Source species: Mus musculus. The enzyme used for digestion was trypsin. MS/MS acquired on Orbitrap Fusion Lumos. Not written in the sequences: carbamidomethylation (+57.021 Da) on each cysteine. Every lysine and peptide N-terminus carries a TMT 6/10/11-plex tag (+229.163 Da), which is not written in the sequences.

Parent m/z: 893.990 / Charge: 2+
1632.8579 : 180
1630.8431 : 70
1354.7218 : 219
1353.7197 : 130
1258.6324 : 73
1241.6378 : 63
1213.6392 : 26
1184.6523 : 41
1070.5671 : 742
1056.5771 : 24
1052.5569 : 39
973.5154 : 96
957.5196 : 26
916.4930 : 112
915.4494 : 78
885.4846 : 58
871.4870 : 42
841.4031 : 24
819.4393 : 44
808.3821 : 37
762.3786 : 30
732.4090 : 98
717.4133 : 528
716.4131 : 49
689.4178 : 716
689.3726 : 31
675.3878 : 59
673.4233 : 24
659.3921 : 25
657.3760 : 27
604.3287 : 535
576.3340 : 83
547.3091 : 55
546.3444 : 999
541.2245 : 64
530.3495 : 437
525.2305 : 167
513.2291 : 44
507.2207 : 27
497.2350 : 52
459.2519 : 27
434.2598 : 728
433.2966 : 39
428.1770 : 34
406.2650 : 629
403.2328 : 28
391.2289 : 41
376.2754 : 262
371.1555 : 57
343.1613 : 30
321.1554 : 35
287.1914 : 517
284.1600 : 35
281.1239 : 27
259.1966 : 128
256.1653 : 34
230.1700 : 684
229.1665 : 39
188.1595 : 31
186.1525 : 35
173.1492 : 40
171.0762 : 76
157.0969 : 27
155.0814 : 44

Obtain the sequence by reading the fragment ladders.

The precursor at m/z 893.990 with charge 2+ has a neutral mass of 1785.965 Da.

y ions: C-terminus first, starting mass water plus a proton (19.018):
y1 376.2754: +357.2576 = K(+229.16)
y2 433.2966: +57.0212 = G
y3 546.3444: +113.0478 = P(+15.99)
y4 675.3878: +129.0434 = E
y5 732.4090: +57.0212 = G
y6 819.4393: +87.0303 = S
y7 916.4930: +97.0537 = P
y8 973.5154: +57.0224 = G
y9 1070.5671: +97.0517 = P
y(n) 1353.7197: +283.1526 = a gap, not read here
The last y ion falls 433.25 short of MH+, which corresponds to a gap consistent with F + G, after taking off the terminal +229.16

b ladder as read from the N-terminus, with a proton (1.007) as the base:
b1 287.1914: +286.1841 = G with the terminal +229.16
b2 434.2598: +147.0684 = F
b3 547.3091: +113.0493 = P(+15.99)
b4 604.3287: +57.0196 = G
b5 717.4133: +113.0846 = L/I
b7 871.4870: +154.0737 = a gap consistent with G + P
b(n) 1241.6378: +370.1508 = a gap, not read here
Remaining mass between the last b ion and MH+ - H2O: 527.32 = a gap, not read here

The spectrum is assigned to GFP(ox)GLPGPSGEP(ox)GK, calculated mass 1785.967 Da. The ladders do not distinguish L from I.

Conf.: 90%
Fragment matches: 546.3444 y3; 1070.5671 y9; 434.2598 b2; 689.4178 a5; 230.1700 tag ion; 406.2650 a2; 604.3287 b4; 717.4133 b5; 287.1914 b1; 376.2754 y1; 525.2305 internal PGPSGE; 1353.7197 y12; 259.1966 a1; 916.4930 y7; 732.4090 y5; 973.5154 y8; 576.3340 a4; 171.0762 internal P(ox)G; 541.2245 internal PSGEP(ox)G; 1241.6378 b11; 675.3878 y4; 885.4846 p-17^2; 371.1555 internal PSGE; 547.3091 b3; 819.4393 y6; 155.0814 internal PG; 871.4870 b7; 433.2966 y2; 1052.5569 y9-18; 284.1600 internal P(ox)GL; 657.3760 y4-18; 1213.6392 a11